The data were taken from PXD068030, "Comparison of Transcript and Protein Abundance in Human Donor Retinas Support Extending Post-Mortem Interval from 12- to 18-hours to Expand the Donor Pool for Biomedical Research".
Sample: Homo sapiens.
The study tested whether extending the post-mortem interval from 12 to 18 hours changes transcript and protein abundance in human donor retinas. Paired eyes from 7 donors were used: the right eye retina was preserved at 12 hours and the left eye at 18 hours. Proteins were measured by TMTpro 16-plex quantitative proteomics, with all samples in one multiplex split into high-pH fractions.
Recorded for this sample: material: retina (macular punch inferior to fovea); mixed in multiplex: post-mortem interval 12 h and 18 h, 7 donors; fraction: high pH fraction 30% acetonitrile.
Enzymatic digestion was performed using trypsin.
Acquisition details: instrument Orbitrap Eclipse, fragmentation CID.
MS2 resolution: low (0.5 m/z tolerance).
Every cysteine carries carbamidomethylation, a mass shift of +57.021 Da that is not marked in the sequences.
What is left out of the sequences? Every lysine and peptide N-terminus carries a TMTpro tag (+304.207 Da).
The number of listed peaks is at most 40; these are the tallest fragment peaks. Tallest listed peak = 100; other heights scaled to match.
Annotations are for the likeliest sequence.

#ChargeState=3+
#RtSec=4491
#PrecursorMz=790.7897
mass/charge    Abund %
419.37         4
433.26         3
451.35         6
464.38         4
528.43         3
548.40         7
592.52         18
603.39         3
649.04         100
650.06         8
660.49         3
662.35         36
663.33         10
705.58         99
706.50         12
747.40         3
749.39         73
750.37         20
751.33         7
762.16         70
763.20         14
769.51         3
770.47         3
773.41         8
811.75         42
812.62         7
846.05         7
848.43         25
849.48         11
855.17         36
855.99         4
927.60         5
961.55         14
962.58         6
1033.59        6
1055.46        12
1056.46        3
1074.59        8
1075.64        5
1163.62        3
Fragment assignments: {"662.35": "y(6)", "749.39": "y(7) +S", "848.43": "y(8) +V", "961.55": "y(9) +L", "1074.59": "y(10) +I", "433.26": "b(1) +Q", "603.39": "b(3) +LG", "927.60": "b(6) +PQV", "592.52": "b(8)++ +QQ", "649.04": "b(9)++ +I", "705.58": "b(10)++ +I", "762.16": "b(11)++ +L", "811.75": "b(12)++ +V", "855.17": "b(13)++ +S", "846.05": "b(13)-H2O++", "1055.46": "b(17)++ or b(7)", "663.33": "y(6) isotope", "750.37": "y(7) isotope", "849.48": "y(8) isotope", "962.58": "y(9) isotope", "1075.64": "y(10) isotope"}
Possible peptides:
#1 QLGPQVQQIILVSPM[Oxidation]GVSR (99%)
Mods: oxidation on M15
Theoretical neutral mass: 2369.3425 Da
Mass error: +2.0 ppm
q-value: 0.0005
Protein's organism: Homo sapiens
Observed mass: 2369.347 Da
Residues whose order the peaks leave open: L2-G3, P4-V6, P14-R19